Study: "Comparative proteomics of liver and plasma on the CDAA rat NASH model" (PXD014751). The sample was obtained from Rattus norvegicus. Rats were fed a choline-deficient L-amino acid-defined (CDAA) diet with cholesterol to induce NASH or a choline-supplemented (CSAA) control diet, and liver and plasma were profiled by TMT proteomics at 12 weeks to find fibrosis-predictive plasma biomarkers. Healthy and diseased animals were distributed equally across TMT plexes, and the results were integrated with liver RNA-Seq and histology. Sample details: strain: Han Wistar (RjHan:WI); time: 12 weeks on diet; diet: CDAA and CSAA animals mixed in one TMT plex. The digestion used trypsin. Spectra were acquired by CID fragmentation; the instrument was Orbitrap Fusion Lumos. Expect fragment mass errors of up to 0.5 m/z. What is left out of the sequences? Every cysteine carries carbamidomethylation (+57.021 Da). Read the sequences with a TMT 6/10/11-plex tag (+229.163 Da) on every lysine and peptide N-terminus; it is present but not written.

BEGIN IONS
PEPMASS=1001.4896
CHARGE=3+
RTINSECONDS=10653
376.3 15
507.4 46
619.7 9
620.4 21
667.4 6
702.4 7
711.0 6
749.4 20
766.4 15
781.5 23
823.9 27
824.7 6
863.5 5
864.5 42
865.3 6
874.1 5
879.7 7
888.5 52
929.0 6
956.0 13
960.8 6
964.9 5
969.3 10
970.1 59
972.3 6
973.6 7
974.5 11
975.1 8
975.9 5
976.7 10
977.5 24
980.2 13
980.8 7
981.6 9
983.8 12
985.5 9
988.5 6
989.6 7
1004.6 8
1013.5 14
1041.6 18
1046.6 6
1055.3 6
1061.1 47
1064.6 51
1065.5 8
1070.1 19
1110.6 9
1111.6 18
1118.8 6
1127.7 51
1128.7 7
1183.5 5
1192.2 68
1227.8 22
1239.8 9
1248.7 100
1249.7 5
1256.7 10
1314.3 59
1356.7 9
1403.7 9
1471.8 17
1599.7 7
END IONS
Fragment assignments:
m/z 376.3: y1
m/z 507.4: y2
m/z 620.4: y3
m/z 749.4: y4
m/z 864.5: y5
m/z 977.5: y6
m/z 1064.6: y7
m/z 1227.8: y8
m/z 1356.7: y9
m/z 1471.8: y10
m/z 1599.7: y11
m/z 874.1: y12^2+
m/z 981.6: y14^2+
m/z 667.4: b4
m/z 781.5: b5
m/z 1041.6: b7
m/z 1256.7: b9
m/z 1403.7: b10
m/z 702.4: b10^2+
m/z 766.4: b11^2+
m/z 823.9: b12^2+
m/z 888.5: b13^2+
m/z 970.1: b14^2+
m/z 1013.5: b15^2+
m/z 1070.1: b16^2+
m/z 1127.7: b17^2+
m/z 1192.2: b18^2+
m/z 1248.7: b19^2+
m/z 1314.3: b20^2+
m/z 1046.6: y7-H2O
m/z 929.0: y13-H2O^2+
m/z 1110.6: b8-H2O
m/z 1004.6: b15-H2O^2+
m/z 1061.1: b16-H2O^2+
m/z 1239.8: b19-H2O^2+
m/z 1111.6: y16^2+ or b8-NH3
m/z 865.3: y5 13C
m/z 1065.5: y7 13C
Top candidate: HSVNNPYSQFQDEYSLDEIMK
Conf.: 99%
Share of listed intensity explained: 83%
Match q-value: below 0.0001